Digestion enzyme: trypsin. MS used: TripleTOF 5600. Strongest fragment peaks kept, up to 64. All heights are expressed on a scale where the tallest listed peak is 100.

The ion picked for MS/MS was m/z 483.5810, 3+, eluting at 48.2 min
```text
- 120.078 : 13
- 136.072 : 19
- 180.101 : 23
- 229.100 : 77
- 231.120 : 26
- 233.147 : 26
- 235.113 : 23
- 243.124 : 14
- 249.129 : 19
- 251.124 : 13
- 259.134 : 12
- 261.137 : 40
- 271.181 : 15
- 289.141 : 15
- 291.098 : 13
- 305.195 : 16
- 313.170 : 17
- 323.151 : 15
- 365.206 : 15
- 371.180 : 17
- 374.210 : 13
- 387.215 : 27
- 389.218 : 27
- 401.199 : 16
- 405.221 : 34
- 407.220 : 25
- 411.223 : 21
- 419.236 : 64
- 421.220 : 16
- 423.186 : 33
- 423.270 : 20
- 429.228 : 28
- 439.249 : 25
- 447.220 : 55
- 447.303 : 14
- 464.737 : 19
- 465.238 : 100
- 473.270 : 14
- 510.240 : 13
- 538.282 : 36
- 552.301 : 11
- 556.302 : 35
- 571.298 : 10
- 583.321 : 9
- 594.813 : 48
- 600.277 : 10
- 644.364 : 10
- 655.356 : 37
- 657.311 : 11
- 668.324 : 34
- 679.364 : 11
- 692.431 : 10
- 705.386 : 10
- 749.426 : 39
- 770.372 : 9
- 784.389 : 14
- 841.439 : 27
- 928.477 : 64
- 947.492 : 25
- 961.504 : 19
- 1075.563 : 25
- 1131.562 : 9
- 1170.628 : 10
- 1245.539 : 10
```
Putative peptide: IM(ox)LFSGEVHPFR - 99%
Modifications: oxidation on M2
Monoisotopic mass: 1447.7282 Da
Mass error: -4.8 ppm
Bond coverage: 8 of 11
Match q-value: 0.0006
Observed mass: 1447.721 Da
Matched peaks:
b3: 374.21
y3: 419.24
y7++: 421.22
y8++: 464.74
y4: 556.30
y10++: 594.81
y5: 655.36
y11++: 668.32
y7: 841.44
y8: 928.48
y10-H2O: 1170.63